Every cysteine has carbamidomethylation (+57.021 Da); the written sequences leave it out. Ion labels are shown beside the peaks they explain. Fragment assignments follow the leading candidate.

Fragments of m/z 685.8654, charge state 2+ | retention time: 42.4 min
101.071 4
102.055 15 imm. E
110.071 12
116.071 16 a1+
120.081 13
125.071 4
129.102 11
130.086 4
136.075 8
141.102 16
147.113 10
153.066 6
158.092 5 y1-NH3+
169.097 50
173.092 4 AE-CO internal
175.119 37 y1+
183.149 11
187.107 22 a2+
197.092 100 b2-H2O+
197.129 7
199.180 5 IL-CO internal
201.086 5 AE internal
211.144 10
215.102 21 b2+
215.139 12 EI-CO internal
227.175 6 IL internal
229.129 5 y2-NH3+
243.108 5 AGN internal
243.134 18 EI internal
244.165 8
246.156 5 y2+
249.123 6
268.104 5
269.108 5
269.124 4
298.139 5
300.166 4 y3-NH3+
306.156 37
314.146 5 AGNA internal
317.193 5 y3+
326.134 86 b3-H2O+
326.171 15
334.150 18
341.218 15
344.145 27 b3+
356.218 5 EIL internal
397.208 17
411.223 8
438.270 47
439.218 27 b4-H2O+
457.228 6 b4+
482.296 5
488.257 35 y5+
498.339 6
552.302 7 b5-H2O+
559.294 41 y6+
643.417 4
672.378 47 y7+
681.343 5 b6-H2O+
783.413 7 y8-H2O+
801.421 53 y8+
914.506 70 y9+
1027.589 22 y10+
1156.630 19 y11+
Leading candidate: (+42.01)-TAEILELAGNAAR [99%]
Explained intensity: 67%
Cleavages seen: 10 of 12
Residues whose order the peaks leave open: T1-A2, G9-N10

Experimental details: The sample was prepared from Homo sapiens. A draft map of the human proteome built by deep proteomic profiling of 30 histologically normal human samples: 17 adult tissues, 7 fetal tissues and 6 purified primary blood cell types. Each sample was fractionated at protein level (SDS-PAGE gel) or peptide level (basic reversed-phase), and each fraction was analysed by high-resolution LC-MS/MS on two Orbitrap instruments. Conditions of this sample: clinical group: histologically normal; time: adult; material: monocytes; extract: basic reversed-phase peptide fractionation; method: basic reversed-phase fractionation, LTQ Orbitrap Velos; fraction: 11. Peptides were fragmented with HCD.